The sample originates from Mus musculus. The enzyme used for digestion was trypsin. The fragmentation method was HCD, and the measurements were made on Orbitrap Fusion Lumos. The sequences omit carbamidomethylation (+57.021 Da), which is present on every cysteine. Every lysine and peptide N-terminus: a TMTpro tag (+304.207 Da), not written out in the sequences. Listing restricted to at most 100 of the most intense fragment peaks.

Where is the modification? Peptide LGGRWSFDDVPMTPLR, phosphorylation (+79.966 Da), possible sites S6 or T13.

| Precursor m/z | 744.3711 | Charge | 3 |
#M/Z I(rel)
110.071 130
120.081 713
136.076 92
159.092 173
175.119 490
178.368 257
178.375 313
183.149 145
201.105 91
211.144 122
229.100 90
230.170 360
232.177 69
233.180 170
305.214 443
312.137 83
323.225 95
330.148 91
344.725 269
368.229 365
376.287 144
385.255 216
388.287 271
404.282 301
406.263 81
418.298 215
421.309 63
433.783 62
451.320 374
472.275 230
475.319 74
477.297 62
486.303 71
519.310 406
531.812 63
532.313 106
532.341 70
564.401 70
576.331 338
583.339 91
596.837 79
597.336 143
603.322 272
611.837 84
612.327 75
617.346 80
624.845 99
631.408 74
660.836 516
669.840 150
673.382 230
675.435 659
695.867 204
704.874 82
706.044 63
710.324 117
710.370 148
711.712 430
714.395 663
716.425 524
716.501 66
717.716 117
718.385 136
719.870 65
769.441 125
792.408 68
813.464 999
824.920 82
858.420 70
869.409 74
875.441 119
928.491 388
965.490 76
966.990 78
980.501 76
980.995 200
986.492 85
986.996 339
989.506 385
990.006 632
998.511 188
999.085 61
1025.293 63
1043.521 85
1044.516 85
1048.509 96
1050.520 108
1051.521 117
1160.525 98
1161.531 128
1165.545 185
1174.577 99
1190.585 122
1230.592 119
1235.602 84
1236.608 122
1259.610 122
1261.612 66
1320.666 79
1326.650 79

A fit to y6 at 714.395, y7 at 813.464 and y8 at 928.491 is obtained with S6 and not with T13. The modified site is S6, giving LGGRWS(ph)FDDVPMTPLR.

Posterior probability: 0.99
Peak annotations:
mz,ion
175.119,y1
385.255,y3
486.303,y4
617.346,y5
714.395,y6
813.464,y7
928.491,y8
1043.521,y9
1190.585,y10
418.298,b1
475.319,b2
532.341,b3
344.725,b4^2+
368.229,y3-NH3
1259.610,y11-H3PO4
858.420,y15-H3PO4^2+
472.275,b6-H3PO4^2+
603.322,b8-H3PO4^2+
1320.666,b9-H3PO4
660.836,b9-H3PO4^2+
710.370,b10-H3PO4^2+
711.712,precursor-H3PO4^3+
312.137,internal PMT-H2O
330.148,internal PMT
120.081,F immonium
159.092,W immonium
305.214,intact tag
1044.516,y9 M+1